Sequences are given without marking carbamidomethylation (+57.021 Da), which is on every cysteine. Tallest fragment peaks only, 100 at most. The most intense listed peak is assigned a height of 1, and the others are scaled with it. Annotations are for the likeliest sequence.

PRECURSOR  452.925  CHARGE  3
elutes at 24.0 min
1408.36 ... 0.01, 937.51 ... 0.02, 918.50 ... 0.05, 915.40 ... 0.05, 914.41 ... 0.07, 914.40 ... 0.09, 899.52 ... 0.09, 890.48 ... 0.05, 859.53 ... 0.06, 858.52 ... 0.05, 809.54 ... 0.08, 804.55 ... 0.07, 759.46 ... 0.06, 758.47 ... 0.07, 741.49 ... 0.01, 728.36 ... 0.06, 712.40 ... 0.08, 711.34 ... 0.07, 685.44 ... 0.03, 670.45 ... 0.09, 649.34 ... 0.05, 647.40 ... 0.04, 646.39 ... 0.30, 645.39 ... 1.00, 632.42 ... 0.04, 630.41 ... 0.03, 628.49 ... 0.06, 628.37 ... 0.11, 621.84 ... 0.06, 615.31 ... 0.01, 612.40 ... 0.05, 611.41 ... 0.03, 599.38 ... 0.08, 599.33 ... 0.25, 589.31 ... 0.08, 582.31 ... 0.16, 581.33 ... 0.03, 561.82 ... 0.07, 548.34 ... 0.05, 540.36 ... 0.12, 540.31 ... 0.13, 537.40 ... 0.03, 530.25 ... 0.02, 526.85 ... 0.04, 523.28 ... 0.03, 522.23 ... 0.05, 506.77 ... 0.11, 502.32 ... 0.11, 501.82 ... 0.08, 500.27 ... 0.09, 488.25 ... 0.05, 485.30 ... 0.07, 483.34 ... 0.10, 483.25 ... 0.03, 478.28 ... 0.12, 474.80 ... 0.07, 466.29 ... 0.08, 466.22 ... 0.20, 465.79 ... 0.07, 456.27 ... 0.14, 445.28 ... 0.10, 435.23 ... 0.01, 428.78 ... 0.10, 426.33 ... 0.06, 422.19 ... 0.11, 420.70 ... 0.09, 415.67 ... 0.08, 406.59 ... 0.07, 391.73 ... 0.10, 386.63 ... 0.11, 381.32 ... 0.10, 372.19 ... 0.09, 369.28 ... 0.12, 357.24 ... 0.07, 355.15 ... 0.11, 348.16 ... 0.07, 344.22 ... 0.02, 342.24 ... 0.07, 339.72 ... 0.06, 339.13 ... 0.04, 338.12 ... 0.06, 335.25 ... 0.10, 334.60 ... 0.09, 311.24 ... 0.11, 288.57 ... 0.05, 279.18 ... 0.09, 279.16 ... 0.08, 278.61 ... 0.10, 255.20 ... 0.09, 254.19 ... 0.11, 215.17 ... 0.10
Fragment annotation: 279.18 y2 +PY; 548.34 y4 +RL; 645.39 y5 +P; 758.47 y6 +L; 621.84 y10^2; 372.19 b3 +NQE; 500.27 b4 +K; 599.33 b5 +V; 712.40 b6 +L; 809.54 b7 +P; 540.31 b9^2 +RL; 628.37 y5-17; 355.15 b3-17; 581.33 b5-18; 215.17 a2; 344.22 a3; 483.34 b8^2 or b4-17; 646.39 y5+i
Leading candidate: NQEKVLPRLPY (confidence 99%)
Modified residues: none
Molecular formula: C62H101N17O17
Matched intensity: 34%
Organism: Homo sapiens
Precursor neutral mass: 1355.753 Da

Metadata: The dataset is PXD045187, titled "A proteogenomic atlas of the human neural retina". The biological source of the sample is Homo sapiens. Sample details: material: neural retina; clinical group: healthy (no visual impairment). Cleavage enzyme: chymotrypsin. Acquired on timsTOF Pro 2. The fragment scans are low resolution (about ±0.5 m/z).